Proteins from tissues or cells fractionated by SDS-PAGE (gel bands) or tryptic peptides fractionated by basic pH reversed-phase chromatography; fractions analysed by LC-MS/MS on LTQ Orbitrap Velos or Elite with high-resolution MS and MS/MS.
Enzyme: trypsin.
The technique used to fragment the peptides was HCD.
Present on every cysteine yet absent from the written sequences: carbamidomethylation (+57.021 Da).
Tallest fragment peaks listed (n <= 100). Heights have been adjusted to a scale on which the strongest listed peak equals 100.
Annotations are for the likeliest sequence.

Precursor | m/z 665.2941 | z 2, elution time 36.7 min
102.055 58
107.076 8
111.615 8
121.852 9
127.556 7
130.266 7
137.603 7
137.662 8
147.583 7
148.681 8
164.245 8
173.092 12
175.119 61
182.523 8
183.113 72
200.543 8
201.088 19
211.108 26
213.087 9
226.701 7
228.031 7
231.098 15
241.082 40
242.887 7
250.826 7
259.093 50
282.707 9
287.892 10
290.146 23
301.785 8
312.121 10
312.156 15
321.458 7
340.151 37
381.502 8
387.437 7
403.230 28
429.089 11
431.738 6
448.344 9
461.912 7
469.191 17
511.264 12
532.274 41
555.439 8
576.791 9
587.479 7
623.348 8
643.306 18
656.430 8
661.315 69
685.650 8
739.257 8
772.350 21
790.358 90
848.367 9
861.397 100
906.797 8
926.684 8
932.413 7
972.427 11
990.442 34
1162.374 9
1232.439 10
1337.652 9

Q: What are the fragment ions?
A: y1 +R at 175.119; y2 +D at 290.146; y3 +I at 403.230; y4 +E at 532.274; y5 +E at 661.315; y6 +E at 790.358; y7 +A at 861.397; y8 +E at 990.442; b2 +[-17.0265]-QV at 211.108; b3 +E at 340.151; b4 +E at 469.191; y5-18 at 643.306; y6-18 at 772.350; y8-18 at 972.427; a2 at 183.113; a3 at 312.156; internal EA-28 at 173.092; internal EA at 201.088; internal EE-28 at 231.098; internal EE-18 at 241.082; internal EE at 259.093; immonium E at 102.055

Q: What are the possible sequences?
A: [-17.0265]-QVEEAEEEIDR (almost certain)